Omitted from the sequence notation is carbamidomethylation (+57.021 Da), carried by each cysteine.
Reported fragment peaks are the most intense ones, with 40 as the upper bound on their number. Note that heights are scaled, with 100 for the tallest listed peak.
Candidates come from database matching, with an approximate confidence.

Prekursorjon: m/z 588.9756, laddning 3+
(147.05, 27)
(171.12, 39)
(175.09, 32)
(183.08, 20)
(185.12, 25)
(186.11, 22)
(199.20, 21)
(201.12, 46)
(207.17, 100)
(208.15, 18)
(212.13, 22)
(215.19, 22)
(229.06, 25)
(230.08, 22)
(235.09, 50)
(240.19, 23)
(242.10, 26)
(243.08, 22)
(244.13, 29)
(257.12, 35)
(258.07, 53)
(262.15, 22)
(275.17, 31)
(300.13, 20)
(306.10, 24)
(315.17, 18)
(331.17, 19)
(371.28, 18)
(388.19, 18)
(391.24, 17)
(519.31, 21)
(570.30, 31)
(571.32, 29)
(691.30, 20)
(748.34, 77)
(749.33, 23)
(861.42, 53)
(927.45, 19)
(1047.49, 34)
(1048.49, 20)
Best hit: YAAANNLSVIGATKEDK [high]
Molecular formula: C76H125N21O27
Theoretical neutral mass: 1763.9054 Da
Bond coverage: 10 of 16
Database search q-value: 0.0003
Protein: DNA damage-inducible protein I (dinI, P0ABR3)
Species: Escherichia coli
Observed mass: 1763.905 Da
Marked peaks:
mz,ion
147.05,y1
207.17,a2
235.09,b2
244.13,y2-H2O
262.15,y2
306.10,b3
391.24,y3
519.31,y4
691.30,y6
748.34,y7
749.33,y7 13C
861.42,y8
1047.49,y10
1048.49,y10 13C

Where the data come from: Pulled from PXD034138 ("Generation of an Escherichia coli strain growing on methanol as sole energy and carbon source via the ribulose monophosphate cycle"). The sample was sourced from Escherichia coli. Sample conditions: material: cells. Enzyme: trypsin. Recorded on Orbitrap Fusion Lumos. MS2 resolution: low (0.5 m/z tolerance).